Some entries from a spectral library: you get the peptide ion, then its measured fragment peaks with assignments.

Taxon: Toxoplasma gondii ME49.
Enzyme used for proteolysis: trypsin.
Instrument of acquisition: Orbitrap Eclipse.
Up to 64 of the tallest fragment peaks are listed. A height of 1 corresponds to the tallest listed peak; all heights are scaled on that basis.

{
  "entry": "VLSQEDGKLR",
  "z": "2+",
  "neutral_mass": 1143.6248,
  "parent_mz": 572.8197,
  "m_z": [84.080,86.096,110.071,120.081,129.102,130.086,136.075,143.082,147.113,159.076,175.119,185.165,187.071,210.023,212.102,213.160,216.097,218.150,219.150,230.114,246.107,247.144,256.094,273.703,400.189,414.716,423.226,440.224,449.231,454.218,457.742,466.249,466.748,473.322,523.287,563.806,587.288,588.348,607.298,633.296,642.820,643.320,678.836,689.343,717.391,760.384,765.866,797.336,799.373,845.447,897.415,898.383,914.463,915.449,932.483,984.480,1045.573],
  "rel_int": [0.08,0.13,0.09,0.12,0.13,0.06,0.05,0.04,0.13,0.33,0.09,0.41,0.17,0.05,0.04,0.19,0.06,0.06,0.12,0.04,0.05,0.06,0.05,0.05,0.06,0.08,0.07,0.08,0.06,0.05,0.08,0.09,0.52,0.18,0.25,0.07,0.08,0.13,0.14,0.11,0.10,0.11,0.05,0.11,0.26,0.10,0.07,0.06,0.14,0.15,0.14,0.25,0.07,0.08,1.00,0.07,0.06],
  "ann": ["immonium K-NH3","immonium L/I","","","","","","","","","y1","a2","","","","b2","internal-SQ","","","","","","","","","y7-NH3^2","y7^2","","","","y8-H2O^2","","y8^2","y4","y9^2","","","y5","","","","","","","y6","","","","","y7","","","y8-H2O","y8-NH3","y8","","y9"]
}
Certainty: 0.99

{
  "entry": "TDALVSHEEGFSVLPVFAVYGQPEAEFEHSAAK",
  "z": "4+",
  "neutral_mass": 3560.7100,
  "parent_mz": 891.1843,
  "m_z": [120.080,136.075,169.133,197.128,212.103,217.081,219.112,227.103,288.120,318.181,344.197,349.151,401.203,415.234,474.247,486.309,513.279,514.302,608.287,628.284,677.366,677.815,678.352,749.864,751.415,756.295,782.356,789.387,831.895,832.389,853.402,855.366,862.444,867.410,918.430,940.943,941.444,982.446,989.468,993.465,1039.002,1039.497,1040.482,1118.518,1164.528,1173.540,1174.538,1186.538,1198.557,1215.563,1244.616,1255.557,1273.568,1343.609,1354.629,1372.633,1400.643,1401.645,1485.717,1486.721,1498.719,1563.699,1564.708,1663.771],
  "rel_int": [0.20,0.11,0.21,0.24,0.08,0.08,0.09,0.08,0.13,0.09,0.26,0.07,0.06,0.44,0.07,0.09,0.13,0.27,0.20,0.19,0.14,0.07,0.07,0.09,0.07,0.07,0.09,0.12,0.07,0.08,0.09,0.10,0.11,0.07,0.09,0.10,0.15,0.13,0.17,0.09,0.21,0.64,0.13,0.06,0.28,0.18,0.37,0.19,0.07,1.00,0.08,0.45,0.27,0.07,0.31,0.17,0.29,0.33,0.21,0.23,0.08,0.31,0.35,0.07],
  "ann": ["immonium F","immonium Y","internal-PV-CO","internal-PV","","b2","internal-FA","internal-PE","b3","internal-VFA","internal-PVF","internal-YGQ","b4","internal-PVFA","","","y5","internal-PVFAV","y11^2","b12-H2O^2","internal-PVFAVY","b13-H2O^2","","","","","y14^2","y7","y15^2","","b8","","","y16^2","y8","y17^2","y17^2 13C","b9","y9","","y19^2","","","y10","","","","b11","","y11","","b12-H2O","b12","y12","b13-H2O","b13","y13","y13 13C","b14","b14 13C","","y14","y14 13C","b31-H2O^2"]
}
Certainty: 0.99

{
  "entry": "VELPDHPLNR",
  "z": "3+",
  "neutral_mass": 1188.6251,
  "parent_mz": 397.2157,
  "m_z": [86.096,101.070,102.054,110.071,120.080,129.101,130.086,145.097,147.112,173.046,173.128,175.118,183.149,187.144,191.056,191.118,195.076,197.128,201.123,211.142,212.102,213.087,215.139,219.113,226.118,227.121,229.118,235.117,239.076,246.181,250.153,251.150,253.093,257.086,263.103,280.148,285.043,298.158,309.678,318.683,326.189,333.213,350.147,376.192,387.270,402.245,415.718,424.722,446.296,481.268,482.270,499.299,506.335,534.340,547.264,557.330,575.341,593.302,621.362,636.358,646.376,722.409,751.385,848.438],
  "rel_int": [0.13,0.13,0.06,0.28,0.58,0.11,0.06,0.05,0.11,0.04,0.05,0.16,0.05,0.04,0.18,0.11,0.08,0.07,0.30,0.03,0.04,0.07,0.18,0.04,0.06,0.07,0.20,0.05,0.08,0.08,0.06,0.05,0.08,0.05,0.04,0.05,0.06,0.05,0.05,0.20,0.04,0.07,0.11,0.11,0.07,0.07,0.18,0.31,0.06,0.04,0.08,1.00,0.05,0.05,0.05,0.03,0.14,0.04,0.12,0.40,0.22,0.04,0.13,0.18],
  "ann": ["immonium L/I","","immonium E","immonium H","","","","","","","","y1","internal-LP-CO","","","","","","a2","internal-LP","","internal-PD","","","","","b2","internal-HP","","","y4^2","","internal-DH","","","","","","","y5^2","","","internal-PDH","y6^2","","y3","y7-H2O^2","y7^2","","y8^2","y4-NH3","y4","","","","","","","","y5","","","y6","y7"]
}
Certainty: 0.99